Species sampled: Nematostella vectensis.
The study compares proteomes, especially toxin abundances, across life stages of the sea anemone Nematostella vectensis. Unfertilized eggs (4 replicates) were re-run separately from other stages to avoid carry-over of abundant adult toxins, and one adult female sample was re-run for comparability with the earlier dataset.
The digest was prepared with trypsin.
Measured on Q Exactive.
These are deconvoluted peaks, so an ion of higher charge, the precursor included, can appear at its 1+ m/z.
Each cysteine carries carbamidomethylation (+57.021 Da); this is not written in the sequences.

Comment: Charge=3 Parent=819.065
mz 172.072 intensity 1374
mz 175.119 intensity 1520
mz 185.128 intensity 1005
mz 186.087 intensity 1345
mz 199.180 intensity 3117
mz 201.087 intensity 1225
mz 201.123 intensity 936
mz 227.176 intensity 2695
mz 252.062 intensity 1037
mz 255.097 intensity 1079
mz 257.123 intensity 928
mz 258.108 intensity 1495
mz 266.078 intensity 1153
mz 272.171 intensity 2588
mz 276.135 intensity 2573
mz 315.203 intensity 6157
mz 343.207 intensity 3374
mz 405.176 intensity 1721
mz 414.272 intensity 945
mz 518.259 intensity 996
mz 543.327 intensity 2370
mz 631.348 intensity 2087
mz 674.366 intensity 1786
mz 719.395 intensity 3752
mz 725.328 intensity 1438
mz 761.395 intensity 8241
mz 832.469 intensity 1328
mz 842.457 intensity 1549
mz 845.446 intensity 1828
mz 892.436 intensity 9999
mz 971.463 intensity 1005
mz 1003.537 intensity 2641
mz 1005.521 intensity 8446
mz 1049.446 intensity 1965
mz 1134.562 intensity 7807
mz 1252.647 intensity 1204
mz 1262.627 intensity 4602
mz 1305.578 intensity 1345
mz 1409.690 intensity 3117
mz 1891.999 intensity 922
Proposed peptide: (+42.01)-TELFSHYEQQFGNLSAEITAK [very likely, 90%]
Modifications: acetylation on the N-terminus
Molecular formula: C110H163N27O37
Monoisotopic mass: 2454.1703 Da
Intensity explained: 13%
Backbone bonds with an ion: 5 of 20
From protein: Vesicle transport through interaction with t-SNAREs homolog 1A (NEMVEDRAFT_v1g132347, A7SUK0)
Protein positions: 2-22
Observed mass: 2454.173 Da
Order not fixed by the main ion series: T1-E8, G12-N13, S15-K21
Ion assignments:
  719.395 y7
  832.469 y8
  1003.537 y10
  1049.446 b8
  1305.578 b10
  201.123 y2-NH3
  414.272 y4-H2O
  255.097 b2-H2O